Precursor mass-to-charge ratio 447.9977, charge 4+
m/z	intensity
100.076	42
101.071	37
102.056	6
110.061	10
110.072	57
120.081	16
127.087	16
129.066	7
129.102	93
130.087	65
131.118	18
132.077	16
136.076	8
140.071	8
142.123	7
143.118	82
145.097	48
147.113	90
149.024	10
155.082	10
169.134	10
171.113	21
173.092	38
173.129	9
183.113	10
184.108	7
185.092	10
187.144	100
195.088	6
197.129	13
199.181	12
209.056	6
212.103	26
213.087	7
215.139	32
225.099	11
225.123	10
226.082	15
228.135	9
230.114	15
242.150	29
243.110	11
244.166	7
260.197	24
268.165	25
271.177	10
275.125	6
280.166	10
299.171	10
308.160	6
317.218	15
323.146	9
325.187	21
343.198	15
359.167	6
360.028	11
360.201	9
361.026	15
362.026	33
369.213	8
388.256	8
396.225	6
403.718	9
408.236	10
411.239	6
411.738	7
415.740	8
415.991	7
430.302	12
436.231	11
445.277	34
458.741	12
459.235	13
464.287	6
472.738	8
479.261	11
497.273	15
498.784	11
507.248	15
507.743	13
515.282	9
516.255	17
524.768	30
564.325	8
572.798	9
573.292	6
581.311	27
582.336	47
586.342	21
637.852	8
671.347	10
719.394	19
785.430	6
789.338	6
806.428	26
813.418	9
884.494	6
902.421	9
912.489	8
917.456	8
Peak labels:
mz,ion
147.11,y1 +K
260.20,y2 +I
317.22,y3 +G
388.26,y4 +A
445.28,y5 +G
582.34,y6 +H
719.39,y7 +H
360.20,y7(2+)
806.43,y8 +S
403.72,y8(2+)
524.77,y10(2+) +NQ
581.31,y11(2+) +L
637.85,y12(2+) +L
173.09,b2 +AT
515.28,b5 +IQT
129.10,y1-H2O
130.09,y1-NH3
917.46,y9-NH3
458.74,y9-H2O(2+)
459.24,y9-NH3(2+)
516.26,y10-NH3(2+)
572.80,y11-NH3(2+)
155.08,b2-H2O
268.17,b3-H2O
396.23,b4-H2O
497.27,b5-H2O
813.42,b16-NH3(2+)
145.10,a2
242.15,int AGI
299.17,int GAGI
323.15,int HGAG
325.19,int TIQ-H2O
343.20,int TIQ
101.07,Q immonium
110.07,H immonium
Proposed peptide: ATIQTLLNQSHHGAGIK
Chance of being right: 99%
Runners-up: n/a
Modifications: none
Chemical formula: C77H129N25O24
Precursor mass error: -1.4 ppm
Backbone bonds with an ion: 12 of 16
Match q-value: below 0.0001
Neutral mass: 1787.962 Da

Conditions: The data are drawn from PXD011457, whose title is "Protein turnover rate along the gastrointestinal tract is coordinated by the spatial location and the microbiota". Species of origin: Mus musculus. Digestion protease: trypsin. Fragmented using HCD.